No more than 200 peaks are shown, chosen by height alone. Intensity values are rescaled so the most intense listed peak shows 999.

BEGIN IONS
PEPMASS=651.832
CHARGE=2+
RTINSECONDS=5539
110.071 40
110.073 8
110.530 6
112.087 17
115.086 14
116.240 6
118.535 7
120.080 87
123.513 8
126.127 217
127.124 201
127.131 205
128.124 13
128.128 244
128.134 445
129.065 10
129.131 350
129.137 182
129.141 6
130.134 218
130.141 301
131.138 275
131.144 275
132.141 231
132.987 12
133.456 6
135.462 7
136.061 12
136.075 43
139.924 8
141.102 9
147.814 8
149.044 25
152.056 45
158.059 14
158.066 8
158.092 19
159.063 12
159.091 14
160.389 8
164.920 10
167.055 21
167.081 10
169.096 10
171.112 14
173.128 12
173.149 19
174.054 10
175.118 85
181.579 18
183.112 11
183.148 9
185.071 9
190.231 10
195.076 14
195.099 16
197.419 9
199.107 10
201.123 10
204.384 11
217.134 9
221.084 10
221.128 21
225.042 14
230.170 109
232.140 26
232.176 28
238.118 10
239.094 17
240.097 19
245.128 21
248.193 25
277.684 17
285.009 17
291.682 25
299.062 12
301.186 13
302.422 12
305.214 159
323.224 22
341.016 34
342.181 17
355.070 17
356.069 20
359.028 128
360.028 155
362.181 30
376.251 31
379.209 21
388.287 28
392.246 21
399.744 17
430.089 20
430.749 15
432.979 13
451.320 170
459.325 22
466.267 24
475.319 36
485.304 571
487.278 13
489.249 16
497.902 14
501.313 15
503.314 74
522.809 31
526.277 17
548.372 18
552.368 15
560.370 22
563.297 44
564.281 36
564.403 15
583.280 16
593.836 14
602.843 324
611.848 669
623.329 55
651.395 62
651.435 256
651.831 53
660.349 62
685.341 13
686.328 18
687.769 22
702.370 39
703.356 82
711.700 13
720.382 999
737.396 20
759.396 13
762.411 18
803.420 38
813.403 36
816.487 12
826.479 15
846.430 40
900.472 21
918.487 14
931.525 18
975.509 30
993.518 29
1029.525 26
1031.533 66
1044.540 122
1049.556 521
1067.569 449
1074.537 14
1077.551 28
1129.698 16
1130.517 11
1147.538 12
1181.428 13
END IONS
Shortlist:
1) (+304.21)-PT(+79.97)PPFFGR, confident
Elemental formula: C53[13C]7H89N12[15N]2O16P | Calculated mass: 1301.6494 Da | Matched intensity: 55% | Backbone bonds with an ion: 6 of 7 | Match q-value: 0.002 | Termini: one end was not made by the enzyme
Interpreted peaks: y1 at 175.118; y2 at 232.140; y3 at 379.209; y4 at 526.277; y5 at 623.329; y6 at 720.382; b2 at 583.280; y1-NH3 at 158.092; y3-NH3 at 362.181; y6-NH3 at 703.356; y7-H3PO4 at 803.420; b2-H3PO4 at 485.304; b5-H3PO4 at 826.479; parent-H3PO4 2+ at 602.843; parent 2+ at 651.831; int(PPF) at 342.181; int(PPFF) at 489.249; Imm-R-NH3 at 112.087; Imm-F at 120.080; tag ion at 305.214; tag reporter at 126.127; tag reporter at 127.124; tag reporter at 127.131; tag reporter at 128.124; tag reporter at 128.128; tag reporter at 128.134; tag reporter at 129.131; tag reporter at 129.137; tag reporter at 129.141; tag reporter at 130.134; tag reporter at 130.141; tag reporter at 131.138; tag reporter at 131.144; tag reporter at 132.141

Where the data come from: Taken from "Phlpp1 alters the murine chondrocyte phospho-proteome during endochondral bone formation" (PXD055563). The sample was taken from Mus musculus. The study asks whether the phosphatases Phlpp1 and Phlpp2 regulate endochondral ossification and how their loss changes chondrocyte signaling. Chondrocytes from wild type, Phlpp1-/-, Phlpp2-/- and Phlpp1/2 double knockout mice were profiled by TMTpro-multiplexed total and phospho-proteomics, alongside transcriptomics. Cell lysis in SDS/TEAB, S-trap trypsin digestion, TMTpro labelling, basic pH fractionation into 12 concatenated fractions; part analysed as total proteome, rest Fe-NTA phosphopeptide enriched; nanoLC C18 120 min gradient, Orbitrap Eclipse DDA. The sample: material: chondrocytes; extract: phosphopeptide enriched (Fe-NTA); fraction: 03. The proteins underwent trypsin digestion.